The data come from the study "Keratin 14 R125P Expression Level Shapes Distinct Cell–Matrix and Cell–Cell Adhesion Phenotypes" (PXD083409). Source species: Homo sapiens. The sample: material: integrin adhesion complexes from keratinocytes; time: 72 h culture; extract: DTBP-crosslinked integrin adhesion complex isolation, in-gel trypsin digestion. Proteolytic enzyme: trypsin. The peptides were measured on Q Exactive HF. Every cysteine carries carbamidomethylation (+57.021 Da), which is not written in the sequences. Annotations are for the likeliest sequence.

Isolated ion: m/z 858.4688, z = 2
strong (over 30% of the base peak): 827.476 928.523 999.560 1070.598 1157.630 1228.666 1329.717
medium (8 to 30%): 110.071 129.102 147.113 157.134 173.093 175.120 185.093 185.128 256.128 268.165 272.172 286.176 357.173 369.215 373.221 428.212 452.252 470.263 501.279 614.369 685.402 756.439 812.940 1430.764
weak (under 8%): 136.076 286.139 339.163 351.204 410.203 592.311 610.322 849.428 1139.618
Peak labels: 157.134 a2 | 173.093 int. AT | 175.120 y1 | 185.128 b2 | 268.165 b3-H2O | 272.172 y2 | 286.176 b3 | 369.215 b4-H2O | 373.221 y3 | 470.263 b5-H2O | 501.279 y5 | 614.369 y6 | 685.402 y7 | 756.439 y8 | 827.476 y9 | 928.523 y10 | 999.560 y11 | 1070.598 y12 | 1139.618 y13-H2O | 1157.630 y13 | 1228.666 y14 | 1329.717 y15 | 1430.764 y16
Possible identities:
1) IATTTASAATAAAIGATPR	99%
Modifications: none
Elemental formula: C72H126N22O26
Theoretical neutral mass: 1714.9214 Da
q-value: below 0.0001
From protein: Nuclear mitotic apparatus protein 1 (NUMA1, Q14980)
Order not shown by the fragments: I1-A2, G15-A16